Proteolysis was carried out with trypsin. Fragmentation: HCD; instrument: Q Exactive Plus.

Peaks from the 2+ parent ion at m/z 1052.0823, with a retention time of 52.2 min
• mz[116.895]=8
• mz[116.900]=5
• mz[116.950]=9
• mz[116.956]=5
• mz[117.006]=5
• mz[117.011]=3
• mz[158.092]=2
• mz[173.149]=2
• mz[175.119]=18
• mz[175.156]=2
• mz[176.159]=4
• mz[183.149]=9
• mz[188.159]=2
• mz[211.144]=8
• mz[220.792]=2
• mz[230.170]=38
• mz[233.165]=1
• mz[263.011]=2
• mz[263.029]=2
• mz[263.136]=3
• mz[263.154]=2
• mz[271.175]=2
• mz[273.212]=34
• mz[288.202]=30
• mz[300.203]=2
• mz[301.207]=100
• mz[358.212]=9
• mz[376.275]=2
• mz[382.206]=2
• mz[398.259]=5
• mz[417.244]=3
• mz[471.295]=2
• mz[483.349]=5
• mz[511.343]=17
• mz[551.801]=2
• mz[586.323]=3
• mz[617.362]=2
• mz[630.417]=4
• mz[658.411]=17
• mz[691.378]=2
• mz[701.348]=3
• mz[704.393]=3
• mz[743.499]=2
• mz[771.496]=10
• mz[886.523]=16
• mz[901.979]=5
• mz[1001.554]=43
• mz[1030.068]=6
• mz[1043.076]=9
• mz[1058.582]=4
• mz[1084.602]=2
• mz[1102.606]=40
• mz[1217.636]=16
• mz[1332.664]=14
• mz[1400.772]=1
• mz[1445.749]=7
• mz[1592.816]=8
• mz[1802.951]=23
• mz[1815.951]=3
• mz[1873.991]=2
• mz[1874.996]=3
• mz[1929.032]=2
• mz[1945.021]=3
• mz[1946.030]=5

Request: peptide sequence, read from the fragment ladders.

The precursor, m/z 1052.0823 with charge state 2+, has neutral mass 2102.150 Da.

Take water plus a proton (19.018) as the start and read the y series from the C-terminus:
y1 175.119: +156.101 = R
y2 288.202: +113.083 = L/I
y3 417.244: +129.042 = E
y5 617.362: +200.118 = a gap that could be L/I + S, or T + V
y6 704.393: +87.031 = S
y(n) 1217.636: +513.243 = a gap, left open
y(n) 1332.664: +115.028 = D
y(n) 1445.749: +113.085 = L/I
y(n) 1592.816: +147.067 = F
y(n) 1802.951: +210.135 = a gap that could be L/I + P
Gap from the last y ion to MH+: 300.21 = A with the terminal +229.16

b series from the N-terminal end, starting value H+ (1.007):
b1 301.207: +300.200 = A with the terminal +229.16
b2 398.259: +97.052 = P
b3 511.343: +113.084 = L/I
b4 658.411: +147.068 = F
b5 771.496: +113.085 = L/I
b6 886.523: +115.027 = D
b7 1001.554: +115.031 = D
b8 1102.606: +101.052 = T
b(n) 1815.951: +713.345 = a gap, left open
b(n) 1929.032: +113.081 = L/I
Mass difference, last b ion to MH+ minus H2O: 156.11 = R

b 1102.606 plus y 704.393 differs from the neutral mass plus two protons by 297.17 = a gap, left open

Reading, N- to C-terminus: [TMT6plex]-APLFLDDT{297.17}S{200.118}ELR (unresolved stretches are given as masses). L stands for leucine or isoleucine, which have the same mass.

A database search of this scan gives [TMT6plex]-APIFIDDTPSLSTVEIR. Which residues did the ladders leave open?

297.17 Da is PSL, whose residues add up to 297.169.
200.118 Da is TV, whose residues add up to 200.116.
Peptide mass: 2102.146 Da (calculated).

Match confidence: 99%
Peaks accounted for: y1-NH3+ at 158.092 | y1+ at 175.119 | int. PI-CO at 183.149 | int. PI at 211.144 | intact tag at 230.170 | y2-NH3+ at 271.175 | a1+ at 273.212 | y2+ at 288.202 | b1+ at 301.207 | int. PIF at 358.212 | b2+ at 398.259 | y3+ at 417.244 | int. PIFI at 471.295 | a3+ at 483.349 | b3+ at 511.343 | int. PIFID at 586.323 | y5+ at 617.362 | a4+ at 630.417 | b4+ at 658.411 | int. PIFIDD at 701.348 | y6+ at 704.393 | a5+ at 743.499 | b5+ at 771.496 | b6+ at 886.523 | y16++ at 901.979 | b7+ at 1001.554 | parent-H2O++ at 1043.076 | b8+ at 1102.606 | y11+ at 1217.636 | y12+ at 1332.664 | y13+ at 1445.749 | y14+ at 1592.816 | y16+ at 1802.951 | b15+ at 1815.951 | b16+ at 1929.032